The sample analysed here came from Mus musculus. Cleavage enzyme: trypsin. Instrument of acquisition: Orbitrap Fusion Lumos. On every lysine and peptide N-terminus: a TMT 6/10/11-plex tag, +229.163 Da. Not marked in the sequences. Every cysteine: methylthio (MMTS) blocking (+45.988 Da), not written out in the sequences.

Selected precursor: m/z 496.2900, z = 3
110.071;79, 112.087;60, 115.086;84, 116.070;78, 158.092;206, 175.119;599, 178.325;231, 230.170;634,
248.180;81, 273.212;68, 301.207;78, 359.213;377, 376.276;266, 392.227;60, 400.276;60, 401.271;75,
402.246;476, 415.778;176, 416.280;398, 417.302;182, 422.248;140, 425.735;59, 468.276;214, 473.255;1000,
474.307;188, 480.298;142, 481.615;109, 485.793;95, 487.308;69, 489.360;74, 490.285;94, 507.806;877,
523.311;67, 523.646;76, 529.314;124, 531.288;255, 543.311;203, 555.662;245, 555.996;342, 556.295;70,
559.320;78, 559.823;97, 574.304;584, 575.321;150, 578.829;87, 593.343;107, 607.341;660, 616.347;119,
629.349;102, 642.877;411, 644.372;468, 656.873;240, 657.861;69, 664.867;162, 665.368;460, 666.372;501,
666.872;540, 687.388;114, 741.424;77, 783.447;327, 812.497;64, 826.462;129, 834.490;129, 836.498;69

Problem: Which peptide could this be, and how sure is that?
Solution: AGDTIRLEAGVR, probability 0.99

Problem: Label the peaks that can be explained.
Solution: b3 473.255 | y9(2+) 507.806 | b10(2+) 607.341 | whole tag 230.170 | y1 175.119 | b4 574.304 | y4 402.246 | y6 644.372 | y7-NH3 783.447 | y5 531.288 | b11(2+) 656.873 | y1-NH3 158.092 | b8(2+) 543.311 | b6(2+) 422.248 | b6-NH3 826.462 | b5 687.388 | p-H2O(3+) 490.285 | b9(2+) 578.829 | b1 301.207 | b4-H2O 556.295 | a1 273.212 | y7-NH3(2+) 392.227 | immonium R-NH3 112.087

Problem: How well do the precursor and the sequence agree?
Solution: The error is +1.0 ppm relative to the theoretical m/z of 496.2895.